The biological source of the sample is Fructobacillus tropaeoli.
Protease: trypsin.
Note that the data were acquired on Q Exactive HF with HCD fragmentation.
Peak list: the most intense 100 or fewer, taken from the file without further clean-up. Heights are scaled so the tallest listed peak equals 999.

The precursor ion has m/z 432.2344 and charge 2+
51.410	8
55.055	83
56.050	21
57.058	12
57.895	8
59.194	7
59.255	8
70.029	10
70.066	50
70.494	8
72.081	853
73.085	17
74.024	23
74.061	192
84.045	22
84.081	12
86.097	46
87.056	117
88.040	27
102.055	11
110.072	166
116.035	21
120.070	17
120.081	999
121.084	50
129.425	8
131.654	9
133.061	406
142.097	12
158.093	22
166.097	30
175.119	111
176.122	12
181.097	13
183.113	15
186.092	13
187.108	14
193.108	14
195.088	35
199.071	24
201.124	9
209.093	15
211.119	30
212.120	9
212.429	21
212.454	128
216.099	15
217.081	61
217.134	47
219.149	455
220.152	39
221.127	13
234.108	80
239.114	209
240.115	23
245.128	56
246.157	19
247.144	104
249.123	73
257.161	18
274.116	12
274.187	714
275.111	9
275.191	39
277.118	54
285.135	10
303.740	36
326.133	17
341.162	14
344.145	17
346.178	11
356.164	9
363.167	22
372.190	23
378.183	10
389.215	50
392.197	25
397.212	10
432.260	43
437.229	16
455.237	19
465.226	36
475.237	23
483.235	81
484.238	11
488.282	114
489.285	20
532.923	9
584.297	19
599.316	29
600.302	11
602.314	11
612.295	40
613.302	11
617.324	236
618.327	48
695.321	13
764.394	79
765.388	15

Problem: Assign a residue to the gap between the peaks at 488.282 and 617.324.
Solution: The difference is 129.042, which corresponds to glutamate (E), residue mass 129.043.

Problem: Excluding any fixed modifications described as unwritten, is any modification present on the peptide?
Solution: No, there is none to report.

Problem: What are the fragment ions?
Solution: imm(V) = 72.08 | imm(V) 13C = 73.09 | imm(E-H2O) = 84.05 | imm(D) = 88.04 | imm(E) = 102.06 | imm(F) = 120.08 | imm(F) 13C = 121.08 | y1-NH3 = 158.09 | y1 = 175.12 | y1 13C = 176.12 | a2 = 219.15 | a2 13C = 220.15 | b2 = 247.14 | int(FE-CO) = 249.12 | y2-NH3 = 257.16 | y2 = 274.19 | y2 13C = 275.19 | int(FE) = 277.12 | int(EVD-H2O) = 326.13 | int(EVD) = 344.15 | y3-NH3 = 372.19 | y3 = 389.22 | y4 = 488.28 | y4 13C = 489.29 | y5-H2O = 599.32 | y5-NH3 = 600.30 | y5 = 617.32 | y5 13C = 618.33 | y6 = 764.39

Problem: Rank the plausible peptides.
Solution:
1. VFEVDVR (confidence 99%)

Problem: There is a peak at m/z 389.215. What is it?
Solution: The peak at m/z 389.215 is assigned to y3, which represents the last 3 residues (DVR), charge 1+.

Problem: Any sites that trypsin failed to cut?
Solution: None were missed.

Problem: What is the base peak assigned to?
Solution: The ion imm(F) accounts for m/z 120.081: the immonium ion of phenylalanine.